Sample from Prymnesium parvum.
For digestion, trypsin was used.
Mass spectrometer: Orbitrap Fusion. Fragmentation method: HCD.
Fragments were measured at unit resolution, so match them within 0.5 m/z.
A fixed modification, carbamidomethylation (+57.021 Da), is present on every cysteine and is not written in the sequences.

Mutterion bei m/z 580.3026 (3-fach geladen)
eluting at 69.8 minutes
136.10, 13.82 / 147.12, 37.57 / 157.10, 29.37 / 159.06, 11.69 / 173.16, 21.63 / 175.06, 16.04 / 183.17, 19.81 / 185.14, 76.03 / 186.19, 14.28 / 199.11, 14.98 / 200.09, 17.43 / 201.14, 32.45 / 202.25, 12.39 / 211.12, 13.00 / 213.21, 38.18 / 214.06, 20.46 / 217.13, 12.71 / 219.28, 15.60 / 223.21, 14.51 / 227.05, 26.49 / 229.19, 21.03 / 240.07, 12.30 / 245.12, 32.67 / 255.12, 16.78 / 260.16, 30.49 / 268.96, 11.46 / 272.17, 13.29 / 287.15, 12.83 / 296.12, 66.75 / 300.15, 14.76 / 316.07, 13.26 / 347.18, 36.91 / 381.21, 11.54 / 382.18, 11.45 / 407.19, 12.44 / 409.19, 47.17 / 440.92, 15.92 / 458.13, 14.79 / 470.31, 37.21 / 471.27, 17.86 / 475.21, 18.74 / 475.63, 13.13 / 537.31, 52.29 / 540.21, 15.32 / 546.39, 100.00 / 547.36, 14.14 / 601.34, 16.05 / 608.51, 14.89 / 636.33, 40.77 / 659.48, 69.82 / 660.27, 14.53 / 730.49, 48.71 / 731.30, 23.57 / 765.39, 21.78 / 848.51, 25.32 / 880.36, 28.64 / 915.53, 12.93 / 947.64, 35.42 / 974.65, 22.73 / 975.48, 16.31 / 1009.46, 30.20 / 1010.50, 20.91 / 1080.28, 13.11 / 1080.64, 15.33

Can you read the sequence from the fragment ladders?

The precursor ion at m/z 580.3026 carries charge 3+, so its neutral mass is 1737.886 Da.

y series from the C-terminal end, starting value H2O + H+ (19.018):
y1 147.12: +128.10 = K/Q
y2 260.16: +113.04 = L/I
y3 347.18: +87.02 = S
y4 475.21: +128.03 = K/Q
y5 546.39: +71.18 = A
y6 659.48: +113.09 = L/I
y7 730.49: +71.01 = A
y9 974.65: +244.16 = a gap (could be D + E, or F + P, or L/I + M, or M(+15.99) + P, in either order)
The last y ion falls 764.24 short of MH+, which corresponds to an unresolved gap

b series from the N-terminal end, starting value H+ (1.007):
b2 159.06: +158.05 = a gap (could be A + S, or G + T, in either order)
b3 296.12: +137.06 = H
b4 409.19: +113.07 = L/I
b5 537.31: +128.12 = K/Q
b6 636.33: +99.02 = V
b7 765.39: +129.06 = E
b8 880.36: +114.97 = D
b9 1009.46: +129.10 = E
b10 1080.64: +71.18 = A

Combined: (158.05 Da)HL(K/Q)VEDEALA(K/Q)SL(K/Q). These steps give only the mass of each gap. L stands for leucine or isoleucine, which have the same mass.

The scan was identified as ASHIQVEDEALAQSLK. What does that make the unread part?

The gap of 158.05 is AS, calculated 158.069.
Calculated mass 1737.890 Da; observed 1737.886 Da.

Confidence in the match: 99%
Peak assignments: y1 at 147.12, y2 at 260.16, y3 at 347.18, y4 at 475.21, y5 at 546.39, y6 at 659.48, y7 at 730.49, y9 at 974.65, b2 at 159.06, b3 at 296.12, b4 at 409.19, b5 at 537.31, b6 at 636.33, b7 at 765.39, b8 at 880.36, b8(2+) at 440.92, b9 at 1009.46, b10 at 1080.64, a4 at 381.21, y5+i at 547.36, y7+i at 731.30, y9+i at 975.48, b9+i at 1010.50